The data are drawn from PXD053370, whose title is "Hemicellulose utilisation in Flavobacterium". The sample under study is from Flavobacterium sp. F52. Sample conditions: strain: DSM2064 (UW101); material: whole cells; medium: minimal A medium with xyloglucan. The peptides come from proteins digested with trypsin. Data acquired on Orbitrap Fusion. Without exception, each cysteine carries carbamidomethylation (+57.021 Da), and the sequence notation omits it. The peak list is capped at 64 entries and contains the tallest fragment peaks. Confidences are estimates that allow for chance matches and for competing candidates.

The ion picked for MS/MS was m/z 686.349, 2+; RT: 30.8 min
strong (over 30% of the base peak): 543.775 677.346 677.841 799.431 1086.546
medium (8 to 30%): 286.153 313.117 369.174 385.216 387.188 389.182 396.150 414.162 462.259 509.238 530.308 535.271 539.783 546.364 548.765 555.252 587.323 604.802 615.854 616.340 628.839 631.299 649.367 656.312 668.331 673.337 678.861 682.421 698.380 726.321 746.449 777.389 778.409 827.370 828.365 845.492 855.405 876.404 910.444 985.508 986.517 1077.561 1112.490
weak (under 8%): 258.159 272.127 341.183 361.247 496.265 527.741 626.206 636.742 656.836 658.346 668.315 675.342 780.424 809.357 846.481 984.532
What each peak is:
| m/z | ion |
|---|---|
| 462.259 | y4 |
| 698.380 | y6 |
| 799.431 | y7 |
| 985.508 | y8 |
| 1086.546 | y9 |
| 543.775 | y9^2 |
| 628.839 | y11^2 |
| 387.188 | b4 |
| 910.444 | b8 |
| 1112.490 | b10 |
| 341.183 | y6-17^2 |
| 535.271 | y9-17^2 |
| 369.174 | b4-18 |
| 555.252 | b5-18 |
| 656.312 | b6-18 |
| 677.346 | parent-18^2 |
| 677.841 | parent-17^2 |
| 389.182 | int(TWT) |
| 986.517 | y8+i |
Peptide: DGLTWTHVSDLK (prob. 99%)
Elemental formula: C61H94N16O20
Matched intensity: 52%
Cleavages seen: 7 of 11
Order not fixed by the main ion series: G2-L3, H7-V8, S9-D10, L11-K12